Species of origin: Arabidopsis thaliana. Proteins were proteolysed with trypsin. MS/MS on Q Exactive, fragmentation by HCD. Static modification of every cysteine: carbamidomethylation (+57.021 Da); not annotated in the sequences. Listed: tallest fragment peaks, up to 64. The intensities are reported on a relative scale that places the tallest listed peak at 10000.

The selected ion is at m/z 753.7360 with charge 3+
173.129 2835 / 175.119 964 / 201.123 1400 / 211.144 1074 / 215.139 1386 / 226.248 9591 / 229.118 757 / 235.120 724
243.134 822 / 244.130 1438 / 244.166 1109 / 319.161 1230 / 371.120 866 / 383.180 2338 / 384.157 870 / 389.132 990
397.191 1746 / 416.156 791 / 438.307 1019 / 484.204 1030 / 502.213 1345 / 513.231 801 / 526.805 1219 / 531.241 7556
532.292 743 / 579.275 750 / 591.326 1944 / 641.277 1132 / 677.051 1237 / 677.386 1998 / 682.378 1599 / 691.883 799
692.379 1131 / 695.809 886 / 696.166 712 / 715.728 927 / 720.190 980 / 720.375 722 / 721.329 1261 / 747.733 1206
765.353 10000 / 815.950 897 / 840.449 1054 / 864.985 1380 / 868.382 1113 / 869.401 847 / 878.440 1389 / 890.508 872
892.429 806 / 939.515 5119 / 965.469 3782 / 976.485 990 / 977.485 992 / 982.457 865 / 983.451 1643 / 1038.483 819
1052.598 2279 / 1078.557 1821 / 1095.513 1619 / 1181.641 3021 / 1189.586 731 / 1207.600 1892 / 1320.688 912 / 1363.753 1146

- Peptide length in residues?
  Its length is 21 residues.

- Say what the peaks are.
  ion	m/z
y3 +GDK	319.161
y5 +PN[+0.9840]	531.241
y7 +PH	765.353
y7(2+)	383.180
y8 +L	878.440
y9 +S	965.469
y10 +L	1078.557
y11 +E	1207.600
y12 +I	1320.688
y19(3+)	677.051
b4	389.132
b5 +L	502.213
b8 +KPL	840.449
b9 +V	939.515
b10 +I	1052.598
b10(2+)	526.805
b11 +E	1181.641
b11(2+)	591.326
b16(2+)	864.985
y2-18	244.130
y5-18	513.231
y11-18	1189.586
b4-18	371.120
b5-18	484.204
b13-18	1363.753
b13-18(2+)	682.378
p-18(3+)	747.733
internal LS-28	173.129
internal LS	201.123
internal PL	211.144
internal TL	215.139
internal PH	235.120
internal IE	243.134
internal KPLV	438.307
y19(3+)+i	677.386

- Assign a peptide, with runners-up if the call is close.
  {"DDGTLKPLVIELSLPHPN[+0.9840]GDK": 0.98}